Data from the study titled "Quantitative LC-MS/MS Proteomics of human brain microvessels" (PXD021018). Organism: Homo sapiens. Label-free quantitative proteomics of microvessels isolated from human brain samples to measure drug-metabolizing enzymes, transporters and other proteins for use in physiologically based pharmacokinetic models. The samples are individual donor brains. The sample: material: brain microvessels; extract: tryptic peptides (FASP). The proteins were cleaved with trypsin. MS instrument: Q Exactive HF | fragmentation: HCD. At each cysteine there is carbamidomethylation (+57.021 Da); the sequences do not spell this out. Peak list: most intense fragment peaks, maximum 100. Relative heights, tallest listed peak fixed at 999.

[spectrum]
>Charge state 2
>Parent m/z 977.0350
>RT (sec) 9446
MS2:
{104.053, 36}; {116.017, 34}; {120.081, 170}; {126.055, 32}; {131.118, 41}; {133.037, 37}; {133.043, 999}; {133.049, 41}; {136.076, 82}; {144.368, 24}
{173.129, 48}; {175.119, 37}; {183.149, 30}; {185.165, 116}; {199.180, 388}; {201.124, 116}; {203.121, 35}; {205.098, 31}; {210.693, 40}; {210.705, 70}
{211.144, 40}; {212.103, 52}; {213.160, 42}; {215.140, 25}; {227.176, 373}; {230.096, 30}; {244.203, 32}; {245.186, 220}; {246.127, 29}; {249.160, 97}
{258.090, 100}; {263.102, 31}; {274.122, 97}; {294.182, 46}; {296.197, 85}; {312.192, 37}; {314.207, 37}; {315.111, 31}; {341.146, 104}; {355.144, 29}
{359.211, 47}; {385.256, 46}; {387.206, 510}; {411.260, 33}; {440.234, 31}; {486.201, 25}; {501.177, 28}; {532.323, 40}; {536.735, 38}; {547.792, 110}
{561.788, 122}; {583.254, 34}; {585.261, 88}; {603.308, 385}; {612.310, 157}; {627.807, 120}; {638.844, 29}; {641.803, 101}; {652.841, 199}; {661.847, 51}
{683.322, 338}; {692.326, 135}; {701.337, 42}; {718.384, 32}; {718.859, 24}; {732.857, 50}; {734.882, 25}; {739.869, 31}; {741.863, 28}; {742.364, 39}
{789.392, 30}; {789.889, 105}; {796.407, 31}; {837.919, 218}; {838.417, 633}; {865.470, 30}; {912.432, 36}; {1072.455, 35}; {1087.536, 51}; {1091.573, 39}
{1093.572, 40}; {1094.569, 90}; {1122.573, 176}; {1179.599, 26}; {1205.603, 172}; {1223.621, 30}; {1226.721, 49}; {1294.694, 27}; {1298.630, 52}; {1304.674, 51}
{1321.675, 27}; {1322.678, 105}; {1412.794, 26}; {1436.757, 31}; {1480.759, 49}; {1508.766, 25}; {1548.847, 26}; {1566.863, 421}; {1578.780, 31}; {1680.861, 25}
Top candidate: ILCPGGEGFRPNPITVIL
Assignment confidence: moderate
Identified fragments: [(133.043, "C(cam) immonium"), (387.206, "b3"), (1566.863, "y15"), (199.180, "a2"), (227.176, "b2"), (245.186, "y2"), (120.081, "F immonium"), (341.146, "internal-PGGE"), (296.197, "internal-ITV-H2O"), (212.103, "internal-PGG"), (1298.630, "b12"), (1087.536, "b10"), (1226.721, "y11"), (359.211, "a3"), (294.182, "internal-PIT-H2O"), (314.207, "internal-ITV"), (312.192, "internal-PIT"), (411.260, "internal-PITV"), (315.111, "internal-CPG"), (796.407, "b15-H2O++"), (1412.794, "y13"), (1548.847, "y15-H2O"), (1508.766, "b14")]